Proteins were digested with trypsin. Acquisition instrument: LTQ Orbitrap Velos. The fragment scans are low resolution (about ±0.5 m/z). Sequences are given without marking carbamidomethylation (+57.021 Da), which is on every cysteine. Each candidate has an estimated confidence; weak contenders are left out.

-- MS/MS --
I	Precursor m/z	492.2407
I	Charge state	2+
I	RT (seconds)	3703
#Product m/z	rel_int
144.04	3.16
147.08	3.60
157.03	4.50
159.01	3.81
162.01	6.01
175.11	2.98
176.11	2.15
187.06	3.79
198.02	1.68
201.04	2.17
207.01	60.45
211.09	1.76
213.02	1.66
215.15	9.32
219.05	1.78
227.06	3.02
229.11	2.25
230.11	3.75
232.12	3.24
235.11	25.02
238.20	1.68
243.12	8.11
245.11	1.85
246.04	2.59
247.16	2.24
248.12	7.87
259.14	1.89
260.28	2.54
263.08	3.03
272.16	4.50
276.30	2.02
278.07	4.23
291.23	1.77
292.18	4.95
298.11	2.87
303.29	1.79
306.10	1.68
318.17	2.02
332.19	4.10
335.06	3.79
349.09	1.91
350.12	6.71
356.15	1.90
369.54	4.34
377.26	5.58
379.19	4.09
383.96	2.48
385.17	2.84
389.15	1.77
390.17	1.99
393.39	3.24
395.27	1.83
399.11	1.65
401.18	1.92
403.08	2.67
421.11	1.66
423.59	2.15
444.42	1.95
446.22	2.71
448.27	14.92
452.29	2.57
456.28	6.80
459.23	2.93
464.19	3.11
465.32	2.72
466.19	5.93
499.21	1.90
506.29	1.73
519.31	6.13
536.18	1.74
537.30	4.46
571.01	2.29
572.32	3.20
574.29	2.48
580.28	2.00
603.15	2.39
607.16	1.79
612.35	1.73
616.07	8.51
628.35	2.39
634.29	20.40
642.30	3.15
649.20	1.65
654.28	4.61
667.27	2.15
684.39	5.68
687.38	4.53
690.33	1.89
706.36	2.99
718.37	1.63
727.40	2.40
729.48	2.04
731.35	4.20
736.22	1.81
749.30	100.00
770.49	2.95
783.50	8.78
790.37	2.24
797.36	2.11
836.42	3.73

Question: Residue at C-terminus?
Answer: Residue: lysine (K).

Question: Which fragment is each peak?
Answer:
147.08 → y1 +K
248.12 → y2 +T
448.27 → y4 +SL
519.31 → y5 +A
634.29 → y6 +D
749.30 → y7 +D
235.11 → b2 +SF
350.12 → b3 +D
230.11 → y2-H2O
731.35 → y7-H2O
332.19 → b3-H2O
207.01 → a2

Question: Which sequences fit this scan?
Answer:
1. SFDDASLTK (confidence 99%)

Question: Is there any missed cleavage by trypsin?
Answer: None present.

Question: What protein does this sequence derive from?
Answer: Aminopeptidase (CGC21_28665, E9BL32), residues 607 to 615 (shared; other genes: 2).